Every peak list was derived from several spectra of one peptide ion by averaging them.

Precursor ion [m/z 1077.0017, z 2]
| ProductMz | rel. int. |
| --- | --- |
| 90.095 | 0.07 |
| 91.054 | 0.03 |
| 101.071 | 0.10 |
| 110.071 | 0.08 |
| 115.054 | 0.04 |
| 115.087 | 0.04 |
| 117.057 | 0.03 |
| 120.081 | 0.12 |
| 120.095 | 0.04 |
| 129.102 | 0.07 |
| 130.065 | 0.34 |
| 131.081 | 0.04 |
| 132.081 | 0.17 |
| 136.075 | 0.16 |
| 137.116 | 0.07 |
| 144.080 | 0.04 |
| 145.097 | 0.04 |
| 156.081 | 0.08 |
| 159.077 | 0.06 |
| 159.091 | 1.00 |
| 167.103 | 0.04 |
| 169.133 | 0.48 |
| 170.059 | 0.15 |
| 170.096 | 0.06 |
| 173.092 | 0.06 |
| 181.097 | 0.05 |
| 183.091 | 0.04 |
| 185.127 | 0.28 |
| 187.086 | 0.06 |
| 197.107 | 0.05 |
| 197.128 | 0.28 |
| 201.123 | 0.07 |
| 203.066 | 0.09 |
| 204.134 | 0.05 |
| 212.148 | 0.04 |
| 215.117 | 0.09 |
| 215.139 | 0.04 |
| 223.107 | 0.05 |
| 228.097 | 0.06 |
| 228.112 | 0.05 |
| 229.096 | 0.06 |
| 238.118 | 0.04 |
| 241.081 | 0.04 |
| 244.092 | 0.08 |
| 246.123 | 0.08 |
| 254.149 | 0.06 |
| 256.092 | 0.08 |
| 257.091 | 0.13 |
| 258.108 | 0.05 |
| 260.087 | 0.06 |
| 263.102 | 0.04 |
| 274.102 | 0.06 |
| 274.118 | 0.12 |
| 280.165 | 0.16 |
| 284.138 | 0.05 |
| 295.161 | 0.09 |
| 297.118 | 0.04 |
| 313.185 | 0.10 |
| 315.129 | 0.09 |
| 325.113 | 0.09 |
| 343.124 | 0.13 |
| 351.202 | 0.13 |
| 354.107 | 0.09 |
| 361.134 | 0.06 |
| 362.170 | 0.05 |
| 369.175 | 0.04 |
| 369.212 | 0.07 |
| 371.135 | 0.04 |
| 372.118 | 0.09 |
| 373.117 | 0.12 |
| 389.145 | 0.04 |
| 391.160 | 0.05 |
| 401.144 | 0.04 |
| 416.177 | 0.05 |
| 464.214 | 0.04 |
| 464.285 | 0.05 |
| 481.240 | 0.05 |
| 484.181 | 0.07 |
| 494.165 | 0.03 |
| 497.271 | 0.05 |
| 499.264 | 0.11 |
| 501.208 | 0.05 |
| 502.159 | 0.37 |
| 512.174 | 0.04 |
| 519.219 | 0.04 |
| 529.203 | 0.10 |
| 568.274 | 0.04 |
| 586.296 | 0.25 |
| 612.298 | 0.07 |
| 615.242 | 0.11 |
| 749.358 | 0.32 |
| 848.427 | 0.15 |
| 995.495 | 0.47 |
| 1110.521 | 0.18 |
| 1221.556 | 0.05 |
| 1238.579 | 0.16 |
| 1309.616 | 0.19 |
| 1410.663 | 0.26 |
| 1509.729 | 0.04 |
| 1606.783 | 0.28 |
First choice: WSDGTPVTAQDFVYSWQR[Label:13C(6)15N(4)]
Conf.: 0.99
Monoisotopic mass: 2151.9889 Da
Explained intensity: 60%
Bonds covered: 15 of 17
Taxon: Escherichia coli
Annotation: {"101.071": "immonium Q", "120.081": "immonium F", "131.081": "internal GT-CO", "136.075": "immonium Y", "145.097": "internal TA-CO", "159.077": "internal GT", "159.091": "immonium W", "169.133": "internal PV-CO", "173.092": "internal TA", "185.127": "y1", "197.128": "internal PV", "201.123": "internal VT", "203.066": "internal SD", "244.092": "internal QD", "246.123": "a2", "256.092": "internal DGT-H2O", "260.087": "internal SDG", "263.102": "internal DF", "274.102": "internal DGT", "274.118": "b2", "313.185": "y2", "315.129": "internal AQD", "361.134": "internal SDGT", "362.170": "internal DFV", "369.212": "internal PVTA", "371.135": "b3-H2O", "389.145": "b3", "391.160": "internal QDF", "416.177": "internal TAQD", "497.271": "internal PVTAQ", "499.264": "y3", "529.203": "b5-H2O", "586.296": "y4", "612.298": "internal PVTAQD", "749.358": "y5", "848.427": "y6", "995.495": "y7", "1110.521": "y8", "1221.556": "y9-NH3", "1238.579": "y9", "1309.616": "y10", "1410.663": "y11", "1509.729": "y12", "1606.783": "y13"}

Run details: This sample is of Escherichia coli origin. Fragmentation mode: HCD.